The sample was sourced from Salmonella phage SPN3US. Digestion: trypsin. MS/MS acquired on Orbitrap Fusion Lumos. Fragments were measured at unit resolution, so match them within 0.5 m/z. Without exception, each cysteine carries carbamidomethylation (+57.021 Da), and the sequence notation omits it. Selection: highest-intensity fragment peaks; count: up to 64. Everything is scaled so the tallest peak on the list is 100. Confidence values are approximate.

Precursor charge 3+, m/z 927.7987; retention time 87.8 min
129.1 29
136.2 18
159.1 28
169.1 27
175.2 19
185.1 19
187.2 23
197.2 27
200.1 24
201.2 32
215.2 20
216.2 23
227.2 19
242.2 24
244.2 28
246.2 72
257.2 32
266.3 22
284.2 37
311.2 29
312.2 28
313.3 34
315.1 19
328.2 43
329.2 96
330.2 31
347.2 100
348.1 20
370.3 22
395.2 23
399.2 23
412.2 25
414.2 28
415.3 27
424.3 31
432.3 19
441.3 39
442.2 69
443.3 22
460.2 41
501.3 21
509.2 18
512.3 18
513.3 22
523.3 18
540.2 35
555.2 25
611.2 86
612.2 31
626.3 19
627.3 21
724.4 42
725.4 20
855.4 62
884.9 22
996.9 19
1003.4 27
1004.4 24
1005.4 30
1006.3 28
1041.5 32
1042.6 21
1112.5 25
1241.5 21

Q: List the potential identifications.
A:
1) MNTILAQQIANEGGVEAWMIAQQHK, probability 99%

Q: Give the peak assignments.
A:
* 129.1 = y1-H2O
* 159.1 = imm(W)
* 246.2 = b2
* 284.2 = y2
* 347.2 = b3
* 412.2 = y3
* 442.2 = b4-H2O
* 443.3 = b4-H2O iso1
* 460.2 = b4
* 523.3 = y4-NH3
* 540.2 = y4
* 555.2 = b5-H2O
* 611.2 = y5
* 612.2 = y5 iso1
* 626.3 = b6-H2O
* 724.4 = y6
* 725.4 = y6 iso1
* 855.4 = y7
* 884.9 = y16++
* 1005.4 = y18++
* 1041.5 = y8
* 1042.6 = y8 iso1
* 1112.5 = y9
* 1241.5 = y10

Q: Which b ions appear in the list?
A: b2, b3 and b4.

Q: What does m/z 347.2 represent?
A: It is b3 at m/z 347.2: the first 3 residues (MNT), charge 1+.